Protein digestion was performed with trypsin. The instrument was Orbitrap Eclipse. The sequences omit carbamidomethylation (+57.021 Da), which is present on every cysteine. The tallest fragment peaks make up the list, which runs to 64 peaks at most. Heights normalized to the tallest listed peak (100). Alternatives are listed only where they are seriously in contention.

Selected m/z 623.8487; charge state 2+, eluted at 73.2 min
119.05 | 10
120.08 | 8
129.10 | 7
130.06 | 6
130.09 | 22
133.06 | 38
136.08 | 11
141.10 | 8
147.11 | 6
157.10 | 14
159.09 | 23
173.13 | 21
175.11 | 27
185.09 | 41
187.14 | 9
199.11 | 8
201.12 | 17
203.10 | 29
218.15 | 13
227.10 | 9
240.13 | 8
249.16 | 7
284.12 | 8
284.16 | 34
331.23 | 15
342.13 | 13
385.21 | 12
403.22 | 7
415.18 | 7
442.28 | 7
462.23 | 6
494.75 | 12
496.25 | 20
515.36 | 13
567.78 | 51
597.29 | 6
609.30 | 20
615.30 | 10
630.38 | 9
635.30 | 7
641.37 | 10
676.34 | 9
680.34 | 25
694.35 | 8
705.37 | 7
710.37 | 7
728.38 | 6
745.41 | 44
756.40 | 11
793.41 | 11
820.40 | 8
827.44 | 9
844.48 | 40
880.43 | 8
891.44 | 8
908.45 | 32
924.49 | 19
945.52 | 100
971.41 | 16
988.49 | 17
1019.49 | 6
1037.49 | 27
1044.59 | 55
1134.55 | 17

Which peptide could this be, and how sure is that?
TTVTVDDALLAK, probability 99%

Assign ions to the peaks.
129.10 = y1-18 | 130.09 = y1-17 | 147.11 = y1 | 175.11 = a2 | 185.09 = b2-18 | 201.12 = y2-17 | 203.10 = b2 | 218.15 = y2 | 284.16 = b3-18 | 331.23 = y3 | 385.21 = b4-18 | 403.22 = b4 | 415.18 = int DDAL | 515.36 = y5 | 630.38 = y6 | 728.38 = y7-17 | 745.41 = y7 | 827.44 = y8-17 | 844.48 = y8 | 945.52 = y9 | 1044.59 = y10

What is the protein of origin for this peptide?
Antitoxin VapB32 (vapB32, P9WJ33), residues 3 to 14.

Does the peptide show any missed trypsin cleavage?
No site was missed.

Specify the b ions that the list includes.
b2 and b4.